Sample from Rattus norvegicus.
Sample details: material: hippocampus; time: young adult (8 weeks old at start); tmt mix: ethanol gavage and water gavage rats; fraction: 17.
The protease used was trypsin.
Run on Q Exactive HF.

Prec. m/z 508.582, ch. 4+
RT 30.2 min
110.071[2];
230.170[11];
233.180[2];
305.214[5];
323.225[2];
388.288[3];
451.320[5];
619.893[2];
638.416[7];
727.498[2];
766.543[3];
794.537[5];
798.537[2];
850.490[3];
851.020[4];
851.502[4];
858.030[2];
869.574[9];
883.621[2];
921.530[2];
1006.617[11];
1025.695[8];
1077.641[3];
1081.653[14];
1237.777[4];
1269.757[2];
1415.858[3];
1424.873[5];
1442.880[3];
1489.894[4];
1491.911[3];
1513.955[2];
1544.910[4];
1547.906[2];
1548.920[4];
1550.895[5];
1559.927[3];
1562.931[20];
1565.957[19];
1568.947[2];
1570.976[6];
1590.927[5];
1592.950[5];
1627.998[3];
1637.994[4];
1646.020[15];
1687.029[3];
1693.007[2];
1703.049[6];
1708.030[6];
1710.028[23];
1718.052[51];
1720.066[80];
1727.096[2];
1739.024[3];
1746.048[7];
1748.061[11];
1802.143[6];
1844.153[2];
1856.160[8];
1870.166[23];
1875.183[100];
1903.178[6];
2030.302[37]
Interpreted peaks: intact tag at 305.214 | y1 at 451.320 | a2 at 766.543 | b2 at 794.537 | y2 at 883.621 | b4 at 1006.617 | y4 at 1025.695 | y6 at 1237.777
Top candidate: (+304.21)-GK(+304.21)PDAAK(+304.21)K(+304.21)
Confidence: 90%
PTMs: a TMTpro tag on the N-terminus, a TMTpro tag on K2, a TMTpro tag on K7 and a TMTpro tag on K8
Elemental formula: C67[13C]28H163N15[15N]8O23
Share of listed intensity explained: 7%
Bond coverage: 4 of 7
Observed mass: 2030.299 Da